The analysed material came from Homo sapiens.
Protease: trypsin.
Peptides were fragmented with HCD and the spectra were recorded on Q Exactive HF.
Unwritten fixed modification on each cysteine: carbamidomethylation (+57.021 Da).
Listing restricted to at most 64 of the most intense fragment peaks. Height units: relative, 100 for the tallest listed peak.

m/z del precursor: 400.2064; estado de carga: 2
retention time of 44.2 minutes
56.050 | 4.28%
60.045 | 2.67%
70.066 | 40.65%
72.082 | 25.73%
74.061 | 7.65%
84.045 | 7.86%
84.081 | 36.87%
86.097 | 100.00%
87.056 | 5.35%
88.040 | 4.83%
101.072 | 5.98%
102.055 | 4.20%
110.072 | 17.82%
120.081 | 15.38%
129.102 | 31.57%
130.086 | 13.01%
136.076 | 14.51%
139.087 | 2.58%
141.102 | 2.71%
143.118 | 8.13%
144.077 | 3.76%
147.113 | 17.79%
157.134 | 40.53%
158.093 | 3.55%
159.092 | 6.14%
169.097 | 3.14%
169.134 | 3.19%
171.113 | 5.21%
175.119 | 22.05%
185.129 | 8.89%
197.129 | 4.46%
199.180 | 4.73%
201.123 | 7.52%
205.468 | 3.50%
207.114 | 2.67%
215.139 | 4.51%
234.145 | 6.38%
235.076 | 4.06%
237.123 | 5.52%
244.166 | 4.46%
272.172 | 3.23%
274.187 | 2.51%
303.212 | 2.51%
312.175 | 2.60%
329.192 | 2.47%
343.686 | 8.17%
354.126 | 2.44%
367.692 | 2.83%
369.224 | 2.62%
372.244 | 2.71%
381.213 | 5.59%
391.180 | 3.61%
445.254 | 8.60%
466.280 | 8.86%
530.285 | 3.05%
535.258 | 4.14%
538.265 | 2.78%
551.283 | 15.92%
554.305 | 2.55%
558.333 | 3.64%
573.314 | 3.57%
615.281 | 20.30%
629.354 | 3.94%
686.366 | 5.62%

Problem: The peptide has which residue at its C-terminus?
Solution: Lysine, K.

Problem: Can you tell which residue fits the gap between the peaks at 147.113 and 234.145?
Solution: Spacing 87.032 -> serine (S), residue mass 87.032.

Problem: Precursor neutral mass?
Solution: Subtract 1.00728 from the m/z and multiply the result by 2: 798.398 Da.

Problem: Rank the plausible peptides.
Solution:
1. ALSM(ox)FSK (95%)

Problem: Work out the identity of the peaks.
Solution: 147.113 is y1, 234.145 is y2, 381.213 is y3, 615.281 is y5, 185.129 is b2, 129.102 is y1-18, 130.086 is y1-17, 551.283 is y5-64, 157.134 is a2, 244.166 is a3, 60.045 is S immonium, 84.081 is K-17 immonium, 86.097 is L/I immonium, 120.081 is F immonium

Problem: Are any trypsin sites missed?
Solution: It has none.

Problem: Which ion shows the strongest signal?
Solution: Identity of m/z 86.097: L/I immonium - the immonium ion of leucine or isoleucine.